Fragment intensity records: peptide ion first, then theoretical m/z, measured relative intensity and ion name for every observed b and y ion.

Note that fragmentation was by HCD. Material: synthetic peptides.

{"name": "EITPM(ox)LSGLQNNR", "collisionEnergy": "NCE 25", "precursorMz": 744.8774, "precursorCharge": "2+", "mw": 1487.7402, "mz_values": [243.134, 344.182, 403.205, 524.764, 531.263, 573.290, 623.814, 644.347, 701.369, 788.386, 901.485, 1145.573, 1246.621], "intensity_values": [5, 4, 2, 1, 4, 100, 27, 1, 7, 8, 3, 9, 2], "assignment": ["b2", "b3", "y3", "y9 2+", "y4", "y10 2+", "y11 2+", "y5", "y6", "b7", "y8", "y10", "y11"]}

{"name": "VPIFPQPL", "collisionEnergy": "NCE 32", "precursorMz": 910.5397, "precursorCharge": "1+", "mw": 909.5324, "mz_values": [132.102, 197.128, 229.155, 310.213, 357.213, 454.266, 457.281, 554.334, 601.334, 682.392, 811.471], "intensity_values": [5, 20, 100, 29, 4, 61, 51, 9, 25, 34, 8], "assignment": ["y1", "b2", "y2", "b3", "y3", "y4", "b4", "b5", "y5", "b6", "y7"]}

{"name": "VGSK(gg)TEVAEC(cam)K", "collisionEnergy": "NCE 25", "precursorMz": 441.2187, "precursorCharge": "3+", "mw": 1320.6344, "mz_values": [147.113, 157.097, 243.637, 254.115, 294.161, 303.649, 307.143, 358.682, 408.217, 436.186, 486.267, 507.223, 539.763, 583.280, 587.315, 606.292, 611.790, 716.357, 735.334, 815.426, 836.382], "intensity_values": [2, 7, 1, 8, 2, 11, 26, 7, 3, 20, 4, 100, 4, 11, 7, 46, 19, 38, 9, 5, 7], "assignment": ["y1", "b2", "b4 2+", "y4 2+", "b5 2+", "y5 2+", "y2", "b6 2+", "b7 2+", "y3", "b4", "y4", "y8 2+", "y9 2+", "b5", "y5", "y10 2+", "b6", "y6", "b7", "y7"]}

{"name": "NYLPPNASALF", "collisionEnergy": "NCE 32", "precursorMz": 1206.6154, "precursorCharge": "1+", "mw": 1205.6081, "mz_values": [166.086, 278.114, 391.198, 719.372, 770.383, 816.425, 928.452, 929.509], "intensity_values": [1, 5, 8, 7, 2, 100, 2, 1], "assignment": ["y1", "b2", "b3", "y7", "b7", "y8", "b9", "y9"]}

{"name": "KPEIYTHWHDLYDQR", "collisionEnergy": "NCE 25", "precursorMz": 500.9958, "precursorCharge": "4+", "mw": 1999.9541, "mz_values": [175.119, 226.155, 291.138, 303.178, 418.204, 436.544, 468.282, 473.723, 474.238, 566.762, 566.935, 581.268, 592.609, 596.799, 624.960, 631.345, 635.292, 654.312, 685.815, 694.352, 710.854, 732.393, 767.347, 809.379, 823.889, 888.410, 946.438], "intensity_values": [3, 3, 13, 90, 47, 47, 7, 3, 23, 17, 40, 80, 3, 13, 100, 7, 17, 67, 10, 17, 30, 7, 10, 7, 17, 7, 3], "assignment": ["y1", "b2", "y4 2+", "y2", "y3", "b10 3+", "b4", "y7 2+", "b11 3+", "y8 2+", "b13 3+", "y4", "y13 3+", "b9 2+", "y14 3+", "b5", "y9 2+", "b10 2+", "y10 2+", "y5", "b11 2+", "b6", "y11 2+", "y6", "y12 2+", "y13 2+", "y7"]}

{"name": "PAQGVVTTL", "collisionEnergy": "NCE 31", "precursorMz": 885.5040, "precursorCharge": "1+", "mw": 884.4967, "mz_values": [169.097, 233.150, 297.156, 334.197, 354.177, 453.246, 552.314, 653.362, 717.414, 754.409], "intensity_values": [9, 4, 70, 3, 75, 100, 46, 14, 2, 6], "assignment": ["b2", "y2", "b3", "y3", "b4", "b5", "b6", "b7", "y7", "b8"]}

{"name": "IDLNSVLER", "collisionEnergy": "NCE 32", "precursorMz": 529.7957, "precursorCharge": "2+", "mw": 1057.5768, "mz_values": [175.119, 229.118, 304.162, 417.246, 456.245, 516.314, 603.346, 717.389, 830.473, 945.500], "intensity_values": [23, 61, 9, 30, 2, 26, 67, 100, 90, 98], "assignment": ["y1", "b2", "y2", "y3", "b4", "y4", "y5", "y6", "y7", "y8"]}

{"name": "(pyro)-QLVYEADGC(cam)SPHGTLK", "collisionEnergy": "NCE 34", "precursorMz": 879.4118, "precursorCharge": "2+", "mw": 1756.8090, "mz_values": [147.113, 324.192, 418.266, 487.255, 555.325, 571.767, 652.378, 739.410, 899.440, 956.462, 1071.489, 1142.526, 1271.568, 1434.632], "intensity_values": [30, 61, 31, 33, 19, 13, 66, 24, 14, 82, 70, 100, 42, 12], "assignment": ["y1", "b3", "y4", "b4", "y5", "y11 2+", "y6", "y7", "y8", "y9", "y10", "y11", "y12", "y13"]}

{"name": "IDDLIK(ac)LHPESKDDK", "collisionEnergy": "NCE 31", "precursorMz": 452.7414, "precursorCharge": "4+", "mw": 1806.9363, "mz_values": [147.113, 229.118, 262.140, 296.650, 344.145, 377.167, 409.698, 451.245, 457.229, 478.228, 488.940, 505.262, 534.770, 592.294, 619.822, 676.364, 721.336, 732.906, 790.420, 818.389, 955.448, 1068.532], "intensity_values": [13, 23, 40, 4, 32, 8, 11, 6, 5, 18, 3, 3, 9, 11, 96, 100, 4, 21, 3, 77, 19, 13], "assignment": ["y1", "b2", "y2", "y5 2+", "b3", "y3", "y7 2+", "y11 3+", "b4", "y8 2+", "y12 3+", "y4", "y9 2+", "y5", "y10 2+", "y11 2+", "y6", "y12 2+", "y13 2+", "y7", "y8", "y9"]}

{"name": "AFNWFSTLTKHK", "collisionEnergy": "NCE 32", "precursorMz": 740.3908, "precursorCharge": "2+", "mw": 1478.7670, "mz_values": [147.113, 219.113, 284.172, 333.156, 412.267, 513.314, 519.235, 574.317, 631.338, 704.872, 727.446, 814.478, 961.547, 1147.626, 1261.669], "intensity_values": [14, 45, 34, 80, 12, 18, 18, 7, 32, 9, 20, 76, 100, 36, 19], "assignment": ["y1", "b2", "y2", "b3", "y3", "y4", "b4", "y9 2+", "y10 2+", "y11 2+", "y6", "y7", "y8", "y9", "y10"]}